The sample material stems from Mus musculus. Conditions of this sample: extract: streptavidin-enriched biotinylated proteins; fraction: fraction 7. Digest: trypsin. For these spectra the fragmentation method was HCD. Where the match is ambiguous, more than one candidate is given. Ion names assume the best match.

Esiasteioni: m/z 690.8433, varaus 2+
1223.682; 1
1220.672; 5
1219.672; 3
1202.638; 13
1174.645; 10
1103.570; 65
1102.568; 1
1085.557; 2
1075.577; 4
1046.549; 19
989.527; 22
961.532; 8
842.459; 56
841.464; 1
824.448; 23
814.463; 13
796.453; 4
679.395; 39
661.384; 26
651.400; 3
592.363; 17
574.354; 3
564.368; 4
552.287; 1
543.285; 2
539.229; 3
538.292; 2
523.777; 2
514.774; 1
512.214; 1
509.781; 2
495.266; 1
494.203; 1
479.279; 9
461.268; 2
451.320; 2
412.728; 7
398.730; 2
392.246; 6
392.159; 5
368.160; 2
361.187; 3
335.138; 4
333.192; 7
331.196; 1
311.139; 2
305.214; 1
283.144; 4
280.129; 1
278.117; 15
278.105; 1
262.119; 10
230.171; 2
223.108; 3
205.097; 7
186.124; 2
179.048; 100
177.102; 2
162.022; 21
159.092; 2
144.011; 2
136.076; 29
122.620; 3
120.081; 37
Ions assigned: y1 +C[Carbamidomethyl] 179.048, y2 +V 278.117, y3 +G 335.138, y4 +G 392.159, y5 +F 539.229, b1 +[TMTpro]-S 392.246, b2 +S 479.279, b3 +L 592.363, b4 +S 679.395, b5 +Y 842.459, b6 +F 989.527, b7 +G 1046.549, b8 +G 1103.570, b9 +V 1202.638, b2-H2O 461.268, b3-H2O 574.354, b4-H2O 661.384, b5-H2O 824.448, b8-H2O 1085.557, a3 564.368, a4 651.400, a5 814.463, a6 961.532, a8 1075.577, a9 1174.645, FG-CO internal 177.102, FG internal 205.097, FGG internal 262.119, YF-CO internal 283.144, YF internal 311.139, FGGV internal 361.187, YFG internal 368.160, immonium F 120.081, immonium Y 136.076, tag ion 305.214
Interpretation: [TMTpro]-SSLSYFGGVC[Carbamidomethyl] (0.99)
Modifications: a TMTpro tag on the N-terminus and carbamidomethylation on C10
Elemental formula: C55[13C]7H94N12[15N]2O19S
Monoisotopic mass: 1379.6716 Da
Mass error: +0.3 ppm
Share of listed intensity explained: 87%
Bond coverage: 9 of 9
Neutral mass: 1379.672 Da